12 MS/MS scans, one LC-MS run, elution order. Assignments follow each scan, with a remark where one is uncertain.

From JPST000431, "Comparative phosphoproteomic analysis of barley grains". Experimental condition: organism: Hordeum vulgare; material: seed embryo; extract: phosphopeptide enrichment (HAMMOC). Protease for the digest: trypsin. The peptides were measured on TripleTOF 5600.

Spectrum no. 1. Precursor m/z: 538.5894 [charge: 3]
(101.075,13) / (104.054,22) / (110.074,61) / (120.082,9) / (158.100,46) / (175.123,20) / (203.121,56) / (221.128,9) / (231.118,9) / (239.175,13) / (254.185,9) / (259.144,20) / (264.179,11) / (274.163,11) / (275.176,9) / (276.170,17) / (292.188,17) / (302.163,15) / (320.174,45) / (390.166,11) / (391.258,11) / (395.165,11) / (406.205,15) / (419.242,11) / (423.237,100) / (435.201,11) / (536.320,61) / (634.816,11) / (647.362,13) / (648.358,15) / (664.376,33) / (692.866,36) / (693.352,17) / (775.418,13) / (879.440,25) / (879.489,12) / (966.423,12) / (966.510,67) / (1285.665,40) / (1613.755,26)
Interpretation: MVS[Phospho]IHSSQQIFTR
Conf.: near certain, 98%
Elemental formula: C66H109N20O23PS | Calculated mass: 1612.7433 Da
Labelled peaks: 175.123 [y_1] | 276.170 [y_2] | 423.237 [y_3] | 536.320 [y_4] | 664.376 [y_5] | 879.489 [y_7] | 966.510 [y_8] | 231.118 [b_2] | 259.144 [y_2-NH3] | 406.205 [y_3-NH3] | 647.362 [y_5-NH3] | 775.418 [y_6-NH3] | 1285.665 [y_11-H3PO4] | 692.866 [y_12-H3PO4^2+] | 203.121 [a_2] | 1613.755 [p] | 104.054 [imm. M] | 110.074 [imm. H] | 120.082 [imm. F]

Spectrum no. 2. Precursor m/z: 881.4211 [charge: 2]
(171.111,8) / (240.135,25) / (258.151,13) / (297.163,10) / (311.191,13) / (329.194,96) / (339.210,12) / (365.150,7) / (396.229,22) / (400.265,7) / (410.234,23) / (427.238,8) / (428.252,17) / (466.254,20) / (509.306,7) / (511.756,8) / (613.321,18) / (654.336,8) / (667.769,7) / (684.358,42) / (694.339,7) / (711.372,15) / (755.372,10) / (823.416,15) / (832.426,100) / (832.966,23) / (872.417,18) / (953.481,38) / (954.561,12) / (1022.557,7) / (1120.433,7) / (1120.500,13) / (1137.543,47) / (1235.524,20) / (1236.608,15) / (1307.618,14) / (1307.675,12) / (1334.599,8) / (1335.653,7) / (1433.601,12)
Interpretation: GLSVAVDS[Phospho]PTAAFHPGR
Conf.: near certain, 99%
Elemental formula: C74H117N22O26P | Calculated mass: 1760.8247 Da
Labelled peaks: 329.194 [y_3] | 466.254 [y_4] | 613.321 [y_5] | 684.358 [y_6] | 1120.500 [y_10] | 1235.524 [y_11] | 1334.599 [y_12] | 171.111 [b_2] | 428.252 [b_5] | 1137.543 [y_11-H3PO4] | 1236.608 [y_12-H3PO4] | 654.336 [y_13-H3PO4^2+] | 240.135 [b_3-H2O] | 509.306 [b_6-H2O] | 711.372 [b_8-H3PO4] | 832.426 [p-H3PO4^2+] | 872.417 [p-H2O^2+]

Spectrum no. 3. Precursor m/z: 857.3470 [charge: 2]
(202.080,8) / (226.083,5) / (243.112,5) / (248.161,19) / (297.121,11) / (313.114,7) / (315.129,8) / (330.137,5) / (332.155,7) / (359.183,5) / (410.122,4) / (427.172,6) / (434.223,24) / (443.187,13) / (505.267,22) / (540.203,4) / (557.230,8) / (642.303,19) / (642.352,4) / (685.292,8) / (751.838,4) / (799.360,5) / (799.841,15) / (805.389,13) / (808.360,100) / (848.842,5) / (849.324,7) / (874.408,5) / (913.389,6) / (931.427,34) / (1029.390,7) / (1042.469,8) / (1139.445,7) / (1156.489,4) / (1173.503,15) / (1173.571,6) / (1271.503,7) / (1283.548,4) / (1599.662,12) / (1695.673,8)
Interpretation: [Acetyl]-ASNQNQGS[Phospho]YHAGETK
Conf.: near certain, 99%
Elemental formula: C66H101N22O30P | Calculated mass: 1712.6792 Da
Labelled peaks: 248.161 [y_2] | 434.223 [y_4] | 505.267 [y_5] | 805.389 [y_7] | 1029.390 [y_9] | 1271.503 [y_11] | 315.129 [b_3] | 443.187 [b_4] | 557.230 [b_5] | 685.292 [b_6] | 874.408 [y_8-H3PO4] | 931.427 [y_9-H3PO4] | 1139.445 [y_10-H2O] | 751.838 [y_14-H3PO4^2+] | 297.121 [b_3-H2O] | 540.203 [b_5-NH3] | 808.360 [p-H3PO4^2+] | 848.842 [p-NH3^2+] | 202.080 [int. SN]

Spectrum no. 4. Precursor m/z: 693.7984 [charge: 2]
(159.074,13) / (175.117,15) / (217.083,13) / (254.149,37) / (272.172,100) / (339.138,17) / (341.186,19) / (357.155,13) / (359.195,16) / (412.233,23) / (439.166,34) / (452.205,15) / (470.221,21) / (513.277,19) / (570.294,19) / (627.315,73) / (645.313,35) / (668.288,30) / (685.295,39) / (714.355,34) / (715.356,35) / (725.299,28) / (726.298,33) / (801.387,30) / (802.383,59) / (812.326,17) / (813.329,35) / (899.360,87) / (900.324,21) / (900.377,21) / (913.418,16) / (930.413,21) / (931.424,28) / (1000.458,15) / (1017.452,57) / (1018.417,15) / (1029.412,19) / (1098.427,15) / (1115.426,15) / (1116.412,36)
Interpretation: GTLSESSGGTAS[Phospho]PR
Conf.: near certain, 99%
Elemental formula: C51H88N17O26P | Calculated mass: 1385.5824 Da
Labelled peaks: 175.117 [y_1] | 272.172 [y_2] | 439.166 [y_3] | 668.288 [y_6] | 725.299 [y_7] | 812.326 [y_8] | 899.360 [y_9] | 159.074 [b_2] | 359.195 [b_4] | 1115.426 [b_12] | 412.233 [y_4-H3PO4] | 513.277 [y_5-H3PO4] | 570.294 [y_6-H3PO4] | 627.315 [y_7-H3PO4] | 714.355 [y_8-H3PO4] | 801.387 [y_9-H3PO4] | 1098.427 [y_11-NH3] | 254.149 [b_3-H2O] | 341.186 [b_4-H2O] | 470.221 [b_5-H2O] | 930.413 [b_11-H2O] | 1017.452 [b_12-H3PO4] | 685.295 [p-NH3^2+] | 217.083 [int. SE]

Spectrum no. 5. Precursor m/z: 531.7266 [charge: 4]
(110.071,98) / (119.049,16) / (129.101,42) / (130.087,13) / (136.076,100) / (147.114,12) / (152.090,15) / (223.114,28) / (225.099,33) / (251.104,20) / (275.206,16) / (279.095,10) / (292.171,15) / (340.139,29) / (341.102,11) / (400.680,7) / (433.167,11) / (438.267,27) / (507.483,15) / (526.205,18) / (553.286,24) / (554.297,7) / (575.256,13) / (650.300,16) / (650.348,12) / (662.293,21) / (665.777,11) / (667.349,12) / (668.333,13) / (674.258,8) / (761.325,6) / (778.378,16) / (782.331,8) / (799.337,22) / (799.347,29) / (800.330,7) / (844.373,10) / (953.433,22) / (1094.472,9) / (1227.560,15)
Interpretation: HSYGERS[Phospho]PGYDQNDYKK
Conf.: very likely, 85%
Elemental formula: C88H127N26O34P | Calculated mass: 2122.8746 Da
Labelled peaks: 147.114 [y_1] | 275.206 [y_2] | 438.267 [y_3] | 667.349 [y_5] | 1227.560 [y_10] | 225.099 [b_2] | 526.205 [b_9^2+] | 129.101 [y_1-H2O] | 130.087 [y_1-NH3] | 778.378 [y_6-NH3] | 799.347 [b_7-H3PO4] | 953.433 [b_9-H3PO4] | 251.104 [int. SY] | 110.071 [imm. H] | 136.076 [imm. Y]

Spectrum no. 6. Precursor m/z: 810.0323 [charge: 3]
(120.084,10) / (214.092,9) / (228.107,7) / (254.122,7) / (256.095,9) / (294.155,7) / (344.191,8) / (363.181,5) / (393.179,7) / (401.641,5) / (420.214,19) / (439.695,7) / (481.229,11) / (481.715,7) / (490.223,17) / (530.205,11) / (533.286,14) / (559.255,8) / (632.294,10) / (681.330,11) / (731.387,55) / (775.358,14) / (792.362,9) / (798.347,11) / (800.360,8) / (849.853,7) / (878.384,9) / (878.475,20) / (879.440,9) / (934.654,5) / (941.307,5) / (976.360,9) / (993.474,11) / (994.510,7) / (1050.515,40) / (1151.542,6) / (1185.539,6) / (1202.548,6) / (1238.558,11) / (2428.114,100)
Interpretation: SGSS[Phospho]HGHVFTLSTGDFPTLGSEK
Conf.: long shot, 30%
Alternative assignments: S[Phospho]GSSHGHVFTLSTGDFPTLGSEK (long shot, 30%); SGS[Phospho]SHGHVFTLSTGDFPTLGSEK (long shot, 30%)
Labelled peaks, assuming the first: 363.181 [y_3] | 420.214 [y_4] | 533.286 [y_5] | 731.387 [y_7] | 878.475 [y_8] | 993.474 [y_9] | 1050.515 [y_10] | 1151.542 [y_11] | 1238.558 [y_12] | 976.360 [b_9] | 878.384 [b_9-H3PO4] | 439.695 [b_9-H3PO4^2+] | 490.223 [b_10-H3PO4^2+] | 530.205 [b_10-H2O^2+] | 800.360 [b_16-H3PO4^2+] | 294.155 [int. GHV] | 120.084 [imm. F]

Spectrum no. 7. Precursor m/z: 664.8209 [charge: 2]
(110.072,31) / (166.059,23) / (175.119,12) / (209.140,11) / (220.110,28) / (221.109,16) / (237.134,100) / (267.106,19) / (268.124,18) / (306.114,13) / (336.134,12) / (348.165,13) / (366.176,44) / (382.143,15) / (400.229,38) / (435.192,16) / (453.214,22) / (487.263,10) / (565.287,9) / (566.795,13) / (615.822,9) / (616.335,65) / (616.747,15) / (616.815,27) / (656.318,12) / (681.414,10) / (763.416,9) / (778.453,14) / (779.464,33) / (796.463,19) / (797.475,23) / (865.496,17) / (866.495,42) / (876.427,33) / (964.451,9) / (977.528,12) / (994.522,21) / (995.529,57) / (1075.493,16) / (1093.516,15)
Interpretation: VHES[Phospho]PVLSPQR
Conf.: toss-up, 55%
Alternative assignments: VHESPVLS[Phospho]PQR (toss-up, 45%)
Labelled peaks, assuming the first: 175.119 [y_1] | 400.229 [y_3] | 487.263 [y_4] | 796.463 [y_7] | 237.134 [b_2] | 366.176 [b_3] | 778.453 [y_7-H2O] | 994.522 [y_9-H3PO4] | 348.165 [b_3-H2O] | 209.140 [a_2] | 267.106 [int. HE] | 110.072 [imm. H]

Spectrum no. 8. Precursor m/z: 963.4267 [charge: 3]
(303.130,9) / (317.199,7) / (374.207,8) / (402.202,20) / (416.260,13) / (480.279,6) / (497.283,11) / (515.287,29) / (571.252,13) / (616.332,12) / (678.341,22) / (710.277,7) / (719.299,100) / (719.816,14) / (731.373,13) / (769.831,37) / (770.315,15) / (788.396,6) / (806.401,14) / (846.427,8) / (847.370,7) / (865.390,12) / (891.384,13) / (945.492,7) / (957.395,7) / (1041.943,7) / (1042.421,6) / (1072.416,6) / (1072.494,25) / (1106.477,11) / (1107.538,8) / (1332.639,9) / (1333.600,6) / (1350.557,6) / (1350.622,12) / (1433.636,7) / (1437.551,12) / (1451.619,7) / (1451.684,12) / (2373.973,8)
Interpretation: STNVLYGADWGSVTPTS[Phospho]PEDDAEVAAR
Conf.: very likely, 90%
Alternative assignments: STNVLYGADWGSVTPT[Phospho]SPEDDAEVAAR (long shot, 5%)
Elemental formula: C120H183N32O49P | Calculated mass: 2887.2549 Da
Labelled peaks, assuming the first: 317.199 [y_3] | 416.260 [y_4] | 616.332 [y_6] | 731.373 [y_7] | 1072.494 [y_10] | 719.299 [y_13^2+] | 769.831 [y_14^2+] | 891.384 [y_17^2+] | 1041.943 [y_19^2+] | 2373.973 [y_22] | 303.130 [b_3] | 402.202 [b_4] | 515.287 [b_5] | 678.341 [b_6] | 806.401 [b_8] | 1350.622 [b_13] | 1451.684 [b_14] | 571.252 [y_11-H3PO4^2+] | 788.396 [b_8-H2O] | 1332.639 [b_13-H2O] | 1333.600 [b_13-NH3] | 374.207 [a_4]

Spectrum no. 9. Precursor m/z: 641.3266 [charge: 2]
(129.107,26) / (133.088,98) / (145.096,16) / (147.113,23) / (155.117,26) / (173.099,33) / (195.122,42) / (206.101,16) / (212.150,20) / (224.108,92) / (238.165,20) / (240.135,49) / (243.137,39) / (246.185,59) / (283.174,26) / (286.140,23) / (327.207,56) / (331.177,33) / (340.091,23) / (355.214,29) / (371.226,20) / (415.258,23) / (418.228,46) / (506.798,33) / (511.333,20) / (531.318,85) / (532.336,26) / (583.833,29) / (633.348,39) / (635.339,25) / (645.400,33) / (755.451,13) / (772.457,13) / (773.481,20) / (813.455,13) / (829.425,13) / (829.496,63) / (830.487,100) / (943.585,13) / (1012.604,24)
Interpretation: AT[Phospho]SIGQILGDVK
Conf.: toss-up, 60%
Alternative assignments: ATS[Phospho]IGQILGDVK (long shot, 35%)
Labelled peaks, assuming the first: 147.113 [y_1] | 246.185 [y_2] | 418.228 [y_4] | 531.318 [y_5] | 772.457 [y_7] | 340.091 [b_3]

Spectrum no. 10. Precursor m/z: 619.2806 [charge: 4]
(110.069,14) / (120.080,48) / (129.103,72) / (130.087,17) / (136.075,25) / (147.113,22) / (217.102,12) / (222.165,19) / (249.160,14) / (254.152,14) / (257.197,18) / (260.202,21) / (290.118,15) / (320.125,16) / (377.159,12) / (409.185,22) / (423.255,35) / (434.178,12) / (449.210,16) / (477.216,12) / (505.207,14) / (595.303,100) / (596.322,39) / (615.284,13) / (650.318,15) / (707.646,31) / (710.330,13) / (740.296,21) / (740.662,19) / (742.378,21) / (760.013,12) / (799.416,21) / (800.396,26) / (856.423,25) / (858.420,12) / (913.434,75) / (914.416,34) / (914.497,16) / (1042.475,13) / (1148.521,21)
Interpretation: KKPSGGS[Phospho]HGGKDESEGGGFGDYLK
Conf.: toss-up, 40%
Alternative assignments: KKPS[Phospho]GGSHGGKDESEGGGFGDYLK (long shot, 35%); KKPSGGSHGGKDES[Phospho]EGGGFGDYLK (long shot, 15%)
Labelled peaks, assuming the first: 147.113 [y_1] | 260.202 [y_2] | 423.255 [y_3] | 595.303 [y_5] | 742.378 [y_6] | 856.423 [y_8] | 913.434 [y_9] | 1042.475 [y_10] | 257.197 [b_2] | 129.103 [b_2^2+] | 449.210 [b_13^3+] | 130.087 [y_1-NH3] | 320.125 [int. FGD] | 110.069 [imm. H] | 120.080 [imm. F] | 136.075 [imm. Y]

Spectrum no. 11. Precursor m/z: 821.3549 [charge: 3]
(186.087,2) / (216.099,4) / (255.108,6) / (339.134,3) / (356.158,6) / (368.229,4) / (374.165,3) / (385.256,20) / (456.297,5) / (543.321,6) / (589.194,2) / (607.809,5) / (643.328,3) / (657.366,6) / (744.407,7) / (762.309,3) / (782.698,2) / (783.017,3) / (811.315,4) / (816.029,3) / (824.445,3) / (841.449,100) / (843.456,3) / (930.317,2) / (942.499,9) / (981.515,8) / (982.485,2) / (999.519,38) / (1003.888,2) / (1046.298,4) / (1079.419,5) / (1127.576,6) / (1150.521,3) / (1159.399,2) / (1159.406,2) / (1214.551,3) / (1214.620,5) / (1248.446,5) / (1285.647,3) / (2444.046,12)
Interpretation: NASTSS[Phospho]DM[Oxidation]SSLASQGTPSNSAPLR
Conf.: long shot, 35%
Alternative assignments: NASTSSDM[Oxidation]S[Phospho]SLASQGTPSNSAPLR (long shot, 25%); NASTS[Phospho]SDM[Oxidation]SSLASQGTPSNSAPLR (long shot, 20%); NASTSSDM[Oxidation]SS[Phospho]LASQGTPSNSAPLR (long shot, 5%)
Labelled peaks, assuming the first: 385.256 [y_3] | 456.297 [y_4] | 543.321 [y_5] | 657.366 [y_6] | 744.407 [y_7] | 841.449 [y_8] | 942.499 [y_9] | 999.519 [y_10] | 1127.576 [y_11] | 1214.620 [y_12] | 607.809 [y_12^2+] | 1285.647 [y_13] | 643.328 [y_13^2+] | 186.087 [b_2] | 374.165 [b_4] | 1248.446 [b_12] | 368.229 [y_3-NH3] | 981.515 [y_10-H2O] | 982.485 [y_10-NH3] | 255.108 [b_3-H2O] | 356.158 [b_4-H2O] | 1046.298 [b_10-H2O] | 1079.419 [b_11-H3PO4] | 1159.399 [b_11-H2O] | 216.099 [int. SQ]

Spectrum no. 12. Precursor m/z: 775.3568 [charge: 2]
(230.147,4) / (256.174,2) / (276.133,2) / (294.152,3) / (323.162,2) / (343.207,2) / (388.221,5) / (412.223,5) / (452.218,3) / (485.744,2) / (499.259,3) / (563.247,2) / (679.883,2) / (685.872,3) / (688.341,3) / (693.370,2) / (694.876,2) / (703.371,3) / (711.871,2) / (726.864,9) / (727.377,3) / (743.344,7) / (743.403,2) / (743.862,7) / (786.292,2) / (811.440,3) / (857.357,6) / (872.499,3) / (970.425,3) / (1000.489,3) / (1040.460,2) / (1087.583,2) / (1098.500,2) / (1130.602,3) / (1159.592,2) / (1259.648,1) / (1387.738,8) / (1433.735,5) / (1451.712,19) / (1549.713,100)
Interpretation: RVSS[Phospho]FEALQSAM[Oxidation]K
Conf.: likely, 80%
Alternative assignments: RVS[Phospho]SFEALQSAM[Oxidation]K (long shot, 5%)
Labelled peaks, assuming the first: 294.152 [y_2] | 452.218 [y_4] | 693.370 [y_6] | 256.174 [b_2] | 343.207 [b_3] | 857.357 [b_7] | 970.425 [b_8] | 1098.500 [b_9] | 388.221 [y_4-CH4SO] | 563.247 [y_5-NH3] | 412.223 [b_4-H3PO4] | 688.341 [b_6-H3PO4] | 1549.713 [p]